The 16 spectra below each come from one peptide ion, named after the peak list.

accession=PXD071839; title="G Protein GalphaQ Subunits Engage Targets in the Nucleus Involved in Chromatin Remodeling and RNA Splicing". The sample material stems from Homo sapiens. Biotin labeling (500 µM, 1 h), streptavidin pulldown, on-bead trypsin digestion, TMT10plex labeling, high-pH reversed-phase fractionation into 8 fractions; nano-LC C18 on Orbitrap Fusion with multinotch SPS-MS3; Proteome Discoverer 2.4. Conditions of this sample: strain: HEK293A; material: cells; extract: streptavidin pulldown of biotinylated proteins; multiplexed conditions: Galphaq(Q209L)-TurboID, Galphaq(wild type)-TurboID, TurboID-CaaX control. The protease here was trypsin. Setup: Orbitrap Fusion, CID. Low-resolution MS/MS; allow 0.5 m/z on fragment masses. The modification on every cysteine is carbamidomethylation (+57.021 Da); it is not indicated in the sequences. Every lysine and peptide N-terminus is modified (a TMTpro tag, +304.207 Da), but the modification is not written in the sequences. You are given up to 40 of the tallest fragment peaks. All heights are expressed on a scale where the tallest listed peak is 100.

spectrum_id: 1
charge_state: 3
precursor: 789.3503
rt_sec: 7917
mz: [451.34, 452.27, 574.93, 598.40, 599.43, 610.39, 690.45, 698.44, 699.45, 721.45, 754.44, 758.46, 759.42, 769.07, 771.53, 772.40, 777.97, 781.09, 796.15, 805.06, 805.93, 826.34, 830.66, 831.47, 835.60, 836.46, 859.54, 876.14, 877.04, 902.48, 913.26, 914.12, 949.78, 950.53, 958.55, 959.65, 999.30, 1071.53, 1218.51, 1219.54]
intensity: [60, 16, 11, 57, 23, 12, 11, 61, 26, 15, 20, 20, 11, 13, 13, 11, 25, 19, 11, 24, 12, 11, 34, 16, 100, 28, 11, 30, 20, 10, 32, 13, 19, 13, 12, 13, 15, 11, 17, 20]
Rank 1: NCDDFDFCETCFK
Confidence: 99%
Precursor mass error: -0.8 ppm
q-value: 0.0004
Protein: E3 ubiquitin-protein ligase HERC2 (HERC2, O95714)
Location: 2725-2737
Species: Homo sapiens
Order not fixed by the main ion series: N1-D6, C8-E9
Peak labels: 451.34: y1, 452.27: y1 iso1, 574.93: y6++, 598.40: y2, 599.43: y2 iso1, 754.44: b9++, 758.46: y3, 759.42: y3 iso1, 805.06: b10++, 859.54: y4, 958.55: b12++, 1071.53: b6, 1218.51: b7

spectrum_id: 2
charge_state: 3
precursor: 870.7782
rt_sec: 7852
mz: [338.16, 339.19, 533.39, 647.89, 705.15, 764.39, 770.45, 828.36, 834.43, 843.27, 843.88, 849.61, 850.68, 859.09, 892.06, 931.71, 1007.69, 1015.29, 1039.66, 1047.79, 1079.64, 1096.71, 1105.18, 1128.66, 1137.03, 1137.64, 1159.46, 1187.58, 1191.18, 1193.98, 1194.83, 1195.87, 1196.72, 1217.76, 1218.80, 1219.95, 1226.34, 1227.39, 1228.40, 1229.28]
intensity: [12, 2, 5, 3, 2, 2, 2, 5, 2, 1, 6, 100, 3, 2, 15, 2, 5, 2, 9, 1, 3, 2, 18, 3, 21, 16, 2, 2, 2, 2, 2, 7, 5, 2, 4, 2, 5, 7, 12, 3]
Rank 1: LDSELKNMQDM[+15.9949]VEDYR
Confidence: 99%
Precursor mass error: +6.3 ppm
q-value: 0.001
Protein: Keratin, type II cytoskeletal 1 (KRT1, P04264)
Location: 252-267
Species: Homo sapiens
Order not fixed by the main ion series: L1-D2, S3-K6, N7-M8, Q9-D10, M11-E13
Peak labels: 338.16: y2, 533.39: b2, 647.89: b6++, 770.45: b8++, 828.36: y6, 892.06: b10++, 1039.66: y14++, 1079.64: b13++, 1137.03: b14++, 1218.80: b15++

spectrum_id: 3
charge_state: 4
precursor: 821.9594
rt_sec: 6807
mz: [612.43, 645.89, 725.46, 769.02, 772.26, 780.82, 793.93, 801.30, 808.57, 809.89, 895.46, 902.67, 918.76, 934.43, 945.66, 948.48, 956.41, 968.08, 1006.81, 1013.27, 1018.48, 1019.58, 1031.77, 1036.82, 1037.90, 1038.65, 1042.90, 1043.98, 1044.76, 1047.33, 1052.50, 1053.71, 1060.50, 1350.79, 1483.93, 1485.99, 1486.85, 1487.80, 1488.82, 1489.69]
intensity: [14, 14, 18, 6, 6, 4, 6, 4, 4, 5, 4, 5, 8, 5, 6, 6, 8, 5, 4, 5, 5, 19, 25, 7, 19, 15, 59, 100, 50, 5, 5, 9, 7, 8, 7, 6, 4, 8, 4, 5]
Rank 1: NSLESISSIDRELSPEGPGKEK
Confidence: 90%
Precursor mass error: +0.1 ppm
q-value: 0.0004
Protein: Protein scribble homolog (SCRIB, Q14160)
Location: 1219-1240
Species: Homo sapiens
Order not fixed by the main ion series: S2-I6, S7-D10, R11-L13, P15-E16, G17-K22
Peak labels: 612.43: y6++, 645.89: y12+++, 725.46: y8++, 769.02: y9++, 918.76: b14++, 948.48: b6, 956.41: y21+++, 968.08: y12++, 1018.48: b7-NH3, 1031.77: b16++, 1350.79: b10

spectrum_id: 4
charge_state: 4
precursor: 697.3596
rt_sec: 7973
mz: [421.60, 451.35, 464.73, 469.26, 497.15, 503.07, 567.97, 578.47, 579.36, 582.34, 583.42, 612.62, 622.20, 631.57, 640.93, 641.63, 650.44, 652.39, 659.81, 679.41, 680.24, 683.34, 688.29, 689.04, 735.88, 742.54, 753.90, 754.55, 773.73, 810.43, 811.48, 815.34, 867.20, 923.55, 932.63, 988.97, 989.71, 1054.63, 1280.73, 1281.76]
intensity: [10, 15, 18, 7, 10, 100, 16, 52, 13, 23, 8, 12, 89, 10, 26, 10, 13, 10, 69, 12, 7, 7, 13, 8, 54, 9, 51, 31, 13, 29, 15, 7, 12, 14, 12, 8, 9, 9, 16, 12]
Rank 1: MKEHQEDPEMLIDLMYR
Confidence: 99%
Precursor mass error: -0.2 ppm
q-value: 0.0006
Order not fixed by the main ion series: M1-H4, Q5-D7, P8-E9, I12-D13, M15-R17
Peak labels: 451.35: y3-H2O, 469.26: y3, 567.97: b4++, 578.47: b9+++, 582.34: y4, 622.20: b10+++, 640.93: y10++, 659.81: b11+++, 679.41: y5-H2O, 735.88: b13+++, 753.90: b7++, 773.73: b14+++, 810.43: y6, 811.48: y6 iso1, 867.20: b9++, 923.55: y7, 932.63: b10++, 988.97: b11++, 1054.63: y8, 1280.73: y10, 1281.76: y10 iso1

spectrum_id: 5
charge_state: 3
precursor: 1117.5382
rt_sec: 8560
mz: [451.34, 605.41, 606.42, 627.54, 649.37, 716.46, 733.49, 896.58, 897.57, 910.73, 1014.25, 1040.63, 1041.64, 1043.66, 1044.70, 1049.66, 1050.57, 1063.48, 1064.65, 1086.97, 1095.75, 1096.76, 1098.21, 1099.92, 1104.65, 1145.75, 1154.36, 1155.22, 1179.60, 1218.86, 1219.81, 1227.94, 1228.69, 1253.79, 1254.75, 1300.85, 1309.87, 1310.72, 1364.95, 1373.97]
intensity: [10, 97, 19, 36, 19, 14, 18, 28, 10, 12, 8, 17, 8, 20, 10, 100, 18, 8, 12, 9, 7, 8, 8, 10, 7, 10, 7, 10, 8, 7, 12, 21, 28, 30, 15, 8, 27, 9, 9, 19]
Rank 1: SVVDMDLDDTDDGDDNAPLFYQPGK
Confidence: 90%
Precursor mass error: +4.0 ppm
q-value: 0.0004
Protein: E3 ubiquitin-protein ligase UBR5 (UBR5, O95071)
Location: 2486-2510
Species: Homo sapiens
Order not fixed by the main ion series: S1-L7, D9-N16, P23-G24
Peak labels: 451.34: y1, 605.41: y3, 606.42: y3 iso1, 627.54: y8++, 716.46: y4-NH3, 733.49: y4, 896.58: y5, 897.57: y5 iso1, 1014.25: b16++, 1040.63: b17-H2O++, 1043.66: y6, 1044.70: y6 iso1, 1049.66: b17++, 1064.65: b7, 1086.97: y17++, 1098.21: b18++, 1145.75: b19-H2O++, 1179.60: b8, 1227.94: b20++, 1253.79: y8, 1254.75: y8 iso1, 1300.85: b21-H2O++, 1309.87: b21++, 1373.97: b22++

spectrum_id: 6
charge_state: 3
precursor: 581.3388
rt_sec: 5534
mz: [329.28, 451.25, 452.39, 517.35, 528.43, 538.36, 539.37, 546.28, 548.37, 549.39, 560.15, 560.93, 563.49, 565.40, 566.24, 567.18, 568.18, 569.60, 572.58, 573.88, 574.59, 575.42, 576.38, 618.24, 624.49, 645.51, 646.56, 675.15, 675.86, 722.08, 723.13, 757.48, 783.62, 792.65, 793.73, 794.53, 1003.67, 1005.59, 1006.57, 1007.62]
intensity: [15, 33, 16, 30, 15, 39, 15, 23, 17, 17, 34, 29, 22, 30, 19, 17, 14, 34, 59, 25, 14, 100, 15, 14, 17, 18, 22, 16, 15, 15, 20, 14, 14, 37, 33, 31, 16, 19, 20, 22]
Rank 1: SASVFLGTHSK
Confidence: 90%
Precursor mass error: -4.2 ppm
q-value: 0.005
Protein: Tubulin polyglutamylase TTLL5 (TTLL5, Q6EMB2)
Location: 813-823
Species: Homo sapiens
Order not fixed by the main ion series: A2-H9
Peak labels: 451.25: y1, 538.36: y2, 539.37: y2 iso1, 575.42: p-H2O+++, 646.56: b10++, 675.86: y10++

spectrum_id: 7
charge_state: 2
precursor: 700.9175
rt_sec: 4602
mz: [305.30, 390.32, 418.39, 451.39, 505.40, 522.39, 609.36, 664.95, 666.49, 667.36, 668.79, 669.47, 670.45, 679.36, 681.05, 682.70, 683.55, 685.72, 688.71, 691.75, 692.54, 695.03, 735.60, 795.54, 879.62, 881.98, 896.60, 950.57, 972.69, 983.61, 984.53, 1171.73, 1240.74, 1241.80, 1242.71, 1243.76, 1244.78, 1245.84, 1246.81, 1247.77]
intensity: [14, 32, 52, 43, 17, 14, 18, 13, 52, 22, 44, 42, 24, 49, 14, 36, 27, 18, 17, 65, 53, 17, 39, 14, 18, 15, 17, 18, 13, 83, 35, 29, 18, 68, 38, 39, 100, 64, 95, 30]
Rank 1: ISTEGSAK
Confidence: 99%
Precursor mass error: +2.6 ppm
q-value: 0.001
Protein: Transmembrane protein 131-like (TMEM131L, A2VDJ0)
Location: 192-199
Species: Homo sapiens
Order not fixed by the main ion series: none
Peak labels: 390.32: a1, 418.39: b1, 451.39: y1, 505.40: b2, 522.39: y2, 609.36: y3, 666.49: y4, 667.36: y4 iso1, 691.75: p-H2O++, 735.60: b4, 795.54: y5, 879.62: b6, 896.60: y6, 950.57: b7, 983.61: y7, 984.53: y7 iso1

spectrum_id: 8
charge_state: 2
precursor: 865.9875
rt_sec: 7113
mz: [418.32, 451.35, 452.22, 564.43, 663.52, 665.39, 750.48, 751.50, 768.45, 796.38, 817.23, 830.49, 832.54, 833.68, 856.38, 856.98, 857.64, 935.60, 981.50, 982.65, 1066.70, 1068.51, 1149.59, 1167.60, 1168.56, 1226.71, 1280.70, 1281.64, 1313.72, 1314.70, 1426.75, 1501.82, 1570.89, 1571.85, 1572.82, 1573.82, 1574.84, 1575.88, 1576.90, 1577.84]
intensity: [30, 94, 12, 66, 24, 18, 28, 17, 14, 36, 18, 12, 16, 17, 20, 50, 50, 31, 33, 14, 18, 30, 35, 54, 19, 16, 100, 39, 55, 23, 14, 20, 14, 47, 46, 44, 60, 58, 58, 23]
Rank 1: LSCMANSVIK
Confidence: 99%
Precursor mass error: -6.4 ppm
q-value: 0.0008
Protein: Telomere-associated protein RIF1 (RIF1, Q5UIP0)
Location: 2448-2457
Species: Homo sapiens
Order not fixed by the main ion series: A5-N6
Peak labels: 418.32: b1, 451.35: y1, 452.22: y1 iso1, 564.43: y2, 663.52: y3, 665.39: b3, 750.48: y4, 751.50: y4 iso1, 768.45: a4, 796.38: b4, 856.98: p-H2O++, 935.60: y6, 981.50: b6, 982.65: b6 iso1, 1066.70: y7, 1068.51: b7, 1149.59: b8-H2O, 1167.60: b8, 1168.56: b8 iso1, 1226.71: y8, 1280.70: b9, 1281.64: b9 iso1, 1313.72: y9, 1314.70: y9 iso1

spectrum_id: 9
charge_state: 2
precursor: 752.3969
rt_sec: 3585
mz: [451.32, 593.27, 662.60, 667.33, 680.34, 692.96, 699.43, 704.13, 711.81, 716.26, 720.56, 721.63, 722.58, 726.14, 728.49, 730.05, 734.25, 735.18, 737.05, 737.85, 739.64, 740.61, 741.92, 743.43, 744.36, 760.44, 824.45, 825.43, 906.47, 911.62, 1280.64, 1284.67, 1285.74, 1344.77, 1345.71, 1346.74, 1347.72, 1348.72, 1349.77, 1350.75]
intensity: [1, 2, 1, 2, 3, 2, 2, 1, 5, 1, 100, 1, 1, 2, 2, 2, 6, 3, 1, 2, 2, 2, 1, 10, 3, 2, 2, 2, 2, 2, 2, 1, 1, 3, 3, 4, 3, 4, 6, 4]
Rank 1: SNSSPEM[+15.9949]K
Confidence: 90%
Precursor mass error: -6.9 ppm
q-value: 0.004
Protein: Serine/arginine repetitive matrix protein 2 (SRRM2, Q9UQ35)
Location: 743-750
Species: Homo sapiens
Order not fixed by the main ion series: S1-S4, P5-K8
Peak labels: 680.34: b4, 743.43: p-H2O++, 760.44: b5-NH3

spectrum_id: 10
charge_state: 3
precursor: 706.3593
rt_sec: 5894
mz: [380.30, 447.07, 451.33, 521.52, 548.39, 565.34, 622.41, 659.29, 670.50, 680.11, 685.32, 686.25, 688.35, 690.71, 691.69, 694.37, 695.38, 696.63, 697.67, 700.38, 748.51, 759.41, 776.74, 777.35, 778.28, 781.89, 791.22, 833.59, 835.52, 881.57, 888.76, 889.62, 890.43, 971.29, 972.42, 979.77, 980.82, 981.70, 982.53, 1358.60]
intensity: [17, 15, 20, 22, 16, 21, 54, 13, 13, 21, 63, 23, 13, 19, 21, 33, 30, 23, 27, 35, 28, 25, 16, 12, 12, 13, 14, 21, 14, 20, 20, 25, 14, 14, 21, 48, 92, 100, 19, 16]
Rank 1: YNIWCSTEHGNK
Confidence: 99%
Precursor mass error: -4.5 ppm
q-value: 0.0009
Protein: YTH domain-containing family protein 2 (YTHDF2, Q9Y5A9)
Location: 429-440
Species: Homo sapiens
Order not fixed by the main ion series: Y1-W4, S6-E8
Peak labels: 380.30: y4++, 451.33: y1, 521.52: b5++, 548.39: y2-NH3, 565.34: y2, 622.41: y3, 680.11: b8++, 700.38: p-H2O+++, 748.51: b9++, 759.41: y4, 776.74: b10++, 881.57: b4, 1358.60: b8

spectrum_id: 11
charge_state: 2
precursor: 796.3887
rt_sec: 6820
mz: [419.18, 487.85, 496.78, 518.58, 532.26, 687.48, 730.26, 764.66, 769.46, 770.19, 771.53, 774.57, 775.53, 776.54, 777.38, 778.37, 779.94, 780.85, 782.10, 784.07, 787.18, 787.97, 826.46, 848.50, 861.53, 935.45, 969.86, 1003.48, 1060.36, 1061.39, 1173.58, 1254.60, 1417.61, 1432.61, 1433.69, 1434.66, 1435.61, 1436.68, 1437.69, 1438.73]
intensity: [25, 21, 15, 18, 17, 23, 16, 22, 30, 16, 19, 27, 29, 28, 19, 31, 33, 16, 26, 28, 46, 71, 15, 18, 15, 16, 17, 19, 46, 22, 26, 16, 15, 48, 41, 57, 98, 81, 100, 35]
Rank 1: NLGGMQSMMYR
Confidence: 99%
Precursor mass error: -0.8 ppm
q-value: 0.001
Protein: Isoform 2 of Band 4.1-like protein 4B (EPB41L4B, Q9H329-2)
Location: 501-511
Species: Homo sapiens
Order not fixed by the main ion series: G4-Q6, S7-M9
Peak labels: 419.18: b1, 532.26: b2, 687.48: y5, 787.18: p-H2O++, 1003.48: y8, 1060.36: y9, 1061.39: y9 iso1, 1173.58: y10, 1254.60: b9, 1417.61: b10

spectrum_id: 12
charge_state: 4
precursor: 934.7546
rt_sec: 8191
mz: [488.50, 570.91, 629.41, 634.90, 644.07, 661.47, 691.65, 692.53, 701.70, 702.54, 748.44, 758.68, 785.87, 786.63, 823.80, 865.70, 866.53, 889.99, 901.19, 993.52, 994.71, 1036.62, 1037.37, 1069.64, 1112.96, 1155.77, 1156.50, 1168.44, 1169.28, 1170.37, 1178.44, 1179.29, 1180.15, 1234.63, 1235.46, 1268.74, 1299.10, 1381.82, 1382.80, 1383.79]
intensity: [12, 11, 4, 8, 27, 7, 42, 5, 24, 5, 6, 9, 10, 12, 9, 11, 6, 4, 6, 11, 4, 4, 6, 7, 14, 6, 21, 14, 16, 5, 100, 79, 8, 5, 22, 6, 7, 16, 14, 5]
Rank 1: NLESSTGFQIPSQELASQIDPQKDIEPR
Confidence: 90%
Precursor mass error: +7.5 ppm
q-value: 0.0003
Protein: Zinc finger protein 281 (ZNF281, Q9Y2X9)
Location: 796-823
Species: Homo sapiens
Order not fixed by the main ion series: N1-E3, S5-G7, P11-L15, S17-I19, P21-K23, D24-R28
Peak labels: 570.91: b8++, 629.41: y5, 644.07: y8++, 661.47: b3, 691.65: b10++, 701.70: y9++, 748.44: b4, 785.87: y18+++, 823.80: y19+++, 865.70: y12++, 901.19: y13++, 993.52: b7, 994.71: b7 iso1, 1168.44: b19++, 1169.28: y18-H2O++, 1178.44: y18++, 1234.63: y19++, 1268.74: b9, 1299.10: y20++, 1381.82: b10, 1382.80: b10 iso1

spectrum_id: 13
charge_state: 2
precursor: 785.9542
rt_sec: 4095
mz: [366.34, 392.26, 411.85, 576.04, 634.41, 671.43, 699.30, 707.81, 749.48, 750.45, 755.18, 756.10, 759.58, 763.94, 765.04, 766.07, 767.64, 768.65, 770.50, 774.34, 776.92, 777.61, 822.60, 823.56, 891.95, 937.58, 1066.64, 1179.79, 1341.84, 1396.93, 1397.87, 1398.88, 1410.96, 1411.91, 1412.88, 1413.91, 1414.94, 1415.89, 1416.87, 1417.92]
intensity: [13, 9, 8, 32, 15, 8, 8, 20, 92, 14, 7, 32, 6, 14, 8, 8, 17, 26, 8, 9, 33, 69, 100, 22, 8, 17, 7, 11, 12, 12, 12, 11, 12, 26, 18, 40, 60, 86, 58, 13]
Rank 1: SLEDTKNR
Confidence: 99%
Precursor mass error: -2.1 ppm
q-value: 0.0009
Protein: Keratin, type I cytoskeletal 9 (KRT9, P35527)
Location: 397-404
Species: Homo sapiens
Order not fixed by the main ion series: T5-N7
Peak labels: 392.26: b1, 411.85: y4++, 634.41: b3, 749.48: b4, 750.45: b4 iso1, 776.92: p-H2O++, 822.60: y4, 823.56: y4 iso1, 937.58: y5, 1066.64: y6, 1179.79: y7, 1396.93: b7, 1397.87: b7 iso1

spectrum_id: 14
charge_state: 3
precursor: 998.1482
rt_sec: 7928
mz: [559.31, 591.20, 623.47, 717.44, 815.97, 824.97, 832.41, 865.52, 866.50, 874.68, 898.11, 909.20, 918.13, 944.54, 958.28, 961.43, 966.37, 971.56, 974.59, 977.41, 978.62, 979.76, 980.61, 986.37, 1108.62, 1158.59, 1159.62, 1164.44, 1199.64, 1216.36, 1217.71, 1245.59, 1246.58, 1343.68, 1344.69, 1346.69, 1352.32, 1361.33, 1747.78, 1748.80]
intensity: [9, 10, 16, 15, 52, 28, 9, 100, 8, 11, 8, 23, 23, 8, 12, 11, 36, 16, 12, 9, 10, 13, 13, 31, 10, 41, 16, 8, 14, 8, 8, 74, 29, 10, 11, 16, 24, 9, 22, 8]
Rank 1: SCQSMTSLFSNTVSPTQDGTSSLPR
Confidence: 90%
Precursor mass error: -0.4 ppm
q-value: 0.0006
Protein: Tetratricopeptide repeat protein 28 (TTC28, Q96AY4)
Location: 1359-1383
Species: Homo sapiens
Order not fixed by the main ion series: S1-L8, S10-T12, T16-Q17, G19-T20, S21-L23, P24-R25
Peak labels: 559.31: y5, 623.47: y12++, 717.44: y7, 815.97: b12-H2O++, 824.97: b12++, 832.41: y8, 865.52: b13-H2O++, 874.68: b13++, 909.20: b14-H2O++, 918.13: b14++, 966.37: b15++, 1158.59: y11, 1159.62: y11 iso1, 1199.64: b8, 1217.71: b20++, 1245.59: y12, 1246.58: y12 iso1, 1344.69: y13, 1346.69: b9, 1352.32: b23-H2O++, 1361.33: b23++, 1747.78: b13, 1748.80: b13 iso1

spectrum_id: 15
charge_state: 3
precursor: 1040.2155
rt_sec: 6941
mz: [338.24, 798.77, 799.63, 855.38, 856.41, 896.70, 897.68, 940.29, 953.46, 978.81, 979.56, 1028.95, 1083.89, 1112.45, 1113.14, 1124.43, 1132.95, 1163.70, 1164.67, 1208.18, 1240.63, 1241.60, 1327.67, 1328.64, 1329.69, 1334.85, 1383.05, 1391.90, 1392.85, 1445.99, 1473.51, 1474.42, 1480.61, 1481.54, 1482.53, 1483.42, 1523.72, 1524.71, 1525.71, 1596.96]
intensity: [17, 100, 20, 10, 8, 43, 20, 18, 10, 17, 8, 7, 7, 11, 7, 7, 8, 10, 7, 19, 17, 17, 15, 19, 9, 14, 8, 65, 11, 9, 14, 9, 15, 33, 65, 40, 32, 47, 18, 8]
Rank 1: FTSQQGPIKPVSPNSSPFGTDYR
Confidence: 90%
Precursor mass error: -4.3 ppm
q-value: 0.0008
Protein: CTTNBP2 N-terminal-like protein (CTTNBP2NL, Q9P2B4)
Location: 512-534
Species: Homo sapiens
Order not fixed by the main ion series: F1-Q5, P7-I8, P10-V11, P13-S16, P17-D21, Y22-R23
Peak labels: 338.24: y2, 798.77: b9++, 855.38: y7, 896.70: b11++, 940.29: b12++, 953.46: b6, 978.81: y15++, 979.56: b13-H2O++, 1083.89: y17++, 1112.45: y18++, 1132.95: b16++, 1163.70: b8, 1164.67: b8 iso1, 1240.63: y11, 1327.67: y12, 1383.05: b21-NH3++, 1523.72: y14

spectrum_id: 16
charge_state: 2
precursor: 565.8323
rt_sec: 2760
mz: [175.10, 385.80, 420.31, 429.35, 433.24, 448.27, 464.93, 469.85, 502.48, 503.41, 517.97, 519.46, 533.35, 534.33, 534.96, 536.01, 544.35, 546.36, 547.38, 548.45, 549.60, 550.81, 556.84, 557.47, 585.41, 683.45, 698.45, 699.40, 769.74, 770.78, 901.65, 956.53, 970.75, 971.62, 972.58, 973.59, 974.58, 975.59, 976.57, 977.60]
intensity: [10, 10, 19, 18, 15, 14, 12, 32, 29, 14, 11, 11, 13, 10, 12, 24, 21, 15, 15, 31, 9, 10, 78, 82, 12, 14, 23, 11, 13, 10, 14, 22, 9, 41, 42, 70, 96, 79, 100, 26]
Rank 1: QLHSSVR
Confidence: 99%
Precursor mass error: -2.5 ppm
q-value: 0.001
Order not fixed by the main ion series: none
Peak labels: 175.10: y1, 385.80: b4++, 429.35: b5++, 433.24: b1, 448.27: y4, 546.36: b2, 556.84: p-H2O++, 585.41: y5, 683.45: b3, 698.45: y6, 699.40: y6 iso1, 956.53: b6